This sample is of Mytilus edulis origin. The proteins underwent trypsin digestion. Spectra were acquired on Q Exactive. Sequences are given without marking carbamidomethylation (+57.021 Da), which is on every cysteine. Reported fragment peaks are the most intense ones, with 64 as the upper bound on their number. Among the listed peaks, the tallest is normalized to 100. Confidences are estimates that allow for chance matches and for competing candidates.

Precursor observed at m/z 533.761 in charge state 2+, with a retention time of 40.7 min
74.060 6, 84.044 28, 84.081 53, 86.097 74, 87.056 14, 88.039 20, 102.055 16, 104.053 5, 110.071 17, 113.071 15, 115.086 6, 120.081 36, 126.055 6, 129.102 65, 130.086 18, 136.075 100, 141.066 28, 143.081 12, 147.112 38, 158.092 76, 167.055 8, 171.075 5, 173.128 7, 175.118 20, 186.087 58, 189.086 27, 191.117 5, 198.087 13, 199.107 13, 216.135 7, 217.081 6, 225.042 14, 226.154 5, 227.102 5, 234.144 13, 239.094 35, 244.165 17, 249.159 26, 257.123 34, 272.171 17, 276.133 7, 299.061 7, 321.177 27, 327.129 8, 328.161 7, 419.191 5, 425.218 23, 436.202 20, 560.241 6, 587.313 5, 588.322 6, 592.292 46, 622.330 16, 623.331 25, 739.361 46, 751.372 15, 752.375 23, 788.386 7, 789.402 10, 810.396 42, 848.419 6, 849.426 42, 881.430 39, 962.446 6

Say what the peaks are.
147.112,y1 +K
234.144,y2 +S
321.177,y3 +S
436.202,y4 +D
592.292,y6 +GV
739.361,y7 +F
810.396,y8 +A
881.430,y9 +A
186.087,b2 +NA
257.123,b3 +A
328.161,b4 +A
129.102,y1-H2O
130.086,y1-NH3
216.135,y2-H2O
87.056,a1
158.092,a2
276.133,int(AFG)
419.191,int(FGVD)
84.081,immonium K-NH3
88.039,immonium D
120.081,immonium F

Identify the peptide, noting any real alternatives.
NAAAFGVDSSK
Match confidence: confident

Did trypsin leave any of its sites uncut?
There are none.